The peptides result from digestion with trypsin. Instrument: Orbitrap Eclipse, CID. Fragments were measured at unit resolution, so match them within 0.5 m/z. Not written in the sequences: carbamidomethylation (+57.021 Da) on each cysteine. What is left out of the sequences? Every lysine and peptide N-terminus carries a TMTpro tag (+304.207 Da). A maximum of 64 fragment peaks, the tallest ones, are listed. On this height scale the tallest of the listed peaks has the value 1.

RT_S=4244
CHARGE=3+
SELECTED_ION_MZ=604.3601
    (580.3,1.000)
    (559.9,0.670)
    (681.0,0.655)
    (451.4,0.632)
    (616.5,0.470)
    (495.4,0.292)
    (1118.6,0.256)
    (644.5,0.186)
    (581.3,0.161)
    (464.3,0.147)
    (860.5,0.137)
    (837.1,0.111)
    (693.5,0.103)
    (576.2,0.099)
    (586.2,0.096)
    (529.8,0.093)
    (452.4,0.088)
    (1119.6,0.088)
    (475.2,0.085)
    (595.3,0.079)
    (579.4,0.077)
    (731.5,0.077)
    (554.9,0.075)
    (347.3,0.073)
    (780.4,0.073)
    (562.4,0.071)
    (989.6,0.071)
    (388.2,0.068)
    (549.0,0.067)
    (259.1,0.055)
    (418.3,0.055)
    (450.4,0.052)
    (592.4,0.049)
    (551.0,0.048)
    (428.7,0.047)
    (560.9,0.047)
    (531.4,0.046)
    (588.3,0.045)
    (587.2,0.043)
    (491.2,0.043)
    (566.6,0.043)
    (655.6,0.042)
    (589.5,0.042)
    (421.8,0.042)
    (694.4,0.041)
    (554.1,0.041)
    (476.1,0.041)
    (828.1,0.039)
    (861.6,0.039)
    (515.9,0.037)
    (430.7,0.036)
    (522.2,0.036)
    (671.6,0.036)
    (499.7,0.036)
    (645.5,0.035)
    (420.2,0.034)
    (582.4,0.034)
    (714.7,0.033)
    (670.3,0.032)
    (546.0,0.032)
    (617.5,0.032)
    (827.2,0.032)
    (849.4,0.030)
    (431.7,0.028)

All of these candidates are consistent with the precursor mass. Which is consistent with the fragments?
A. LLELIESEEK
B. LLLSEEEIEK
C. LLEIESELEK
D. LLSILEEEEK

B = LLLSEEEIEK. b and y ions matched: 5 for A, 12 for B, 9 for C and 5 for D.

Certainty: confident
Peak assignments: 418.3 b1, 430.7 b5(2+), 451.4 y1, 452.4 y1 isotope, 495.4 b6(2+), 531.4 b2, 559.9 b7(2+), 562.4 y2-H2O, 580.3 y2, 581.3 y2 isotope, 616.5 a3 or b8(2+), 644.5 b3, 645.5 b3 isotope, 681.0 b9(2+), 693.5 y3, 694.4 y3 isotope, 731.5 b4, 860.5 b5, 861.6 b5 isotope, 989.6 b6, 1118.6 b7, 1119.6 b7 isotope